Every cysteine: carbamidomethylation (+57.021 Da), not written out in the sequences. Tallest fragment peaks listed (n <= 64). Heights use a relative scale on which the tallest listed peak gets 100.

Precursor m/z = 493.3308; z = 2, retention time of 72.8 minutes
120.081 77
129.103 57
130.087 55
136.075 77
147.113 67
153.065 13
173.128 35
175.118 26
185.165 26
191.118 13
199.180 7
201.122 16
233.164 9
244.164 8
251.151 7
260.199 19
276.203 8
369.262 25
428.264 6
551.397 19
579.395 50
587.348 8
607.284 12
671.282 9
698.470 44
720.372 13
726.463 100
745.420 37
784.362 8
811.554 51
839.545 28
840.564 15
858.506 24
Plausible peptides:
* VIRPIFLK: 0.80
* VIRPLFLK: 0.15
Interpreted peaks, assuming the first: 726.46 b6 | 120.08 immonium F | 147.11 y1 | 129.10 y1-H2O | 130.09 y1-NH3 | 811.55 a7 | 579.40 b5 | 698.47 a6 | 839.55 b7 | 185.17 a2 | 369.26 b3 | 260.20 y2

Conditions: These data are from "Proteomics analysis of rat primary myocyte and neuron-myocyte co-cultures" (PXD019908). The analysed material came from Rattus norvegicus. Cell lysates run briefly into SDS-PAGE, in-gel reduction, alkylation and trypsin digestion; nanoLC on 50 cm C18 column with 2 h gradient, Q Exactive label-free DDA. Recorded for this sample: material: neonatal cardiomyocyte and sympathetic neuron co-culture cells; treatment: co-culture with sympathetic stellate neurons. Proteolysis: trypsin. Instrument used: Q Exactive.